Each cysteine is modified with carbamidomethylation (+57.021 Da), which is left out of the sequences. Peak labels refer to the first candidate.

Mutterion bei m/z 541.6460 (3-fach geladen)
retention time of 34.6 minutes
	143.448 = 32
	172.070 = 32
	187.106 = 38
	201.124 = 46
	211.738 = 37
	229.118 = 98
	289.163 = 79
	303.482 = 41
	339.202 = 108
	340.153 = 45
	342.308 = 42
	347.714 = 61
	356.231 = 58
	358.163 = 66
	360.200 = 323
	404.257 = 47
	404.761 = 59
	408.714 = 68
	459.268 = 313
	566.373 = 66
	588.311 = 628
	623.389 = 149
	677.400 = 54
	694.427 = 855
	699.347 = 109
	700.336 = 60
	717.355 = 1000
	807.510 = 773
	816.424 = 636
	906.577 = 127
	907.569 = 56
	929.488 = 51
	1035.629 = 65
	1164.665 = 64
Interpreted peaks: 289.163 (y2 +NR); 360.200 (y3 +A); 459.268 (y4 +V); 588.311 (y5 +E); 717.355 (y6 +E); 816.424 (y7 +V); 408.714 (y7 2+); 356.231 (b3 +KNL); 566.373 (b5 +PI); 623.389 (b6 +G); 694.427 (b7 +A); 347.714 (b7 2+); 807.510 (b8 +I); 404.257 (b8 2+); 906.577 (b9 +V); 1035.629 (b10 +E); 1164.665 (b11 +E); 699.347 (y6-H2O); 339.202 (b3-NH3); 677.400 (b7-NH3); 201.124 (int(VE-CO)); 229.118 (int(VE)); 340.153 (int(VEE-H2O)); 358.163 (int(VEE))
Top hit: KNLPIGAIVEEVANR 99%
PTMs: none
Monoisotopic mass: 1621.9152 Da
Mass error: +0.6 ppm
Source protein: DNA-directed RNA polymerase subunit beta' (rpoC, A0A0D8FX28)
Location: 683-697
Species: Ferrimicrobium acidiphilum
Precursor neutral mass: 1621.916 Da
Order not shown by the fragments: K1-L3, P4-I5, N14-R15

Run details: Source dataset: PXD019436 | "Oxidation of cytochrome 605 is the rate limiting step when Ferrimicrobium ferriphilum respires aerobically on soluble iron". This one is from Ferrimicrobium acidiphilum DSM 19497. Experimental condition: strain: DSM 19497; material: cells. Digestion of the proteins employed trypsin. Data were collected with HCD fragmentation on Orbitrap Fusion.